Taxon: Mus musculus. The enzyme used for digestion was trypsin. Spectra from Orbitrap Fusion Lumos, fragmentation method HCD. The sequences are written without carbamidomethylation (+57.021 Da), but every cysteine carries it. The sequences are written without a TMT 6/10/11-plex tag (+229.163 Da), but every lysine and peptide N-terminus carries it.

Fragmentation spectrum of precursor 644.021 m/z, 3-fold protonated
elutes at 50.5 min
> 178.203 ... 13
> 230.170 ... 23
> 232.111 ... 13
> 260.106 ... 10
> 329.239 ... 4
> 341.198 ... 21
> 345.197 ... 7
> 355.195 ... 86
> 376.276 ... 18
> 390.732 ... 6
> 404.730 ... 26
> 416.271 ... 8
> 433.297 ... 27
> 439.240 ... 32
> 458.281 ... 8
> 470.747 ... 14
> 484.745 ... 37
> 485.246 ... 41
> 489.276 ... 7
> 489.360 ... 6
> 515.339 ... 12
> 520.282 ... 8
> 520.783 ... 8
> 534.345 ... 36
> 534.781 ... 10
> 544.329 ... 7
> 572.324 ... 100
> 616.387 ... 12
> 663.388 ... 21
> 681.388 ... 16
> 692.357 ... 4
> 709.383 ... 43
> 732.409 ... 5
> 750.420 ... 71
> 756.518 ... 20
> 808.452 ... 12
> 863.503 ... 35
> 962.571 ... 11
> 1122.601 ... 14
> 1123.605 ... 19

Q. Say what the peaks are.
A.
572.324 → b3
355.195 → b4++
750.420 → y5
709.383 → b4
485.246 → b6++ M+1
484.745 → b6++
534.345 → y3
863.503 → y6
433.297 → y2
404.730 → b5++
230.170 → intact tag
663.388 → y4
1123.605 → y8 M+1
376.276 → y1
681.388 → a4
1122.601 → y8
232.111 → internal VC-CO
808.452 → b5
962.571 → y7
260.106 → internal VC
416.271 → y2-NH3
458.281 → b2
345.197 → b1
544.329 → a3
732.409 → y5-H2O
692.357 → b4-NH3

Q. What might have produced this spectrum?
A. DLNHVCVISETGK
Reliability: near certain, 99%
Other candidates: n/a

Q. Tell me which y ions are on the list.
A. y1, y2, y3, y4, y5, y6, y7 and y8.

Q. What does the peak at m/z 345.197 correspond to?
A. m/z 345.197 is identified as b1, representing the first residue (D), charge 1+.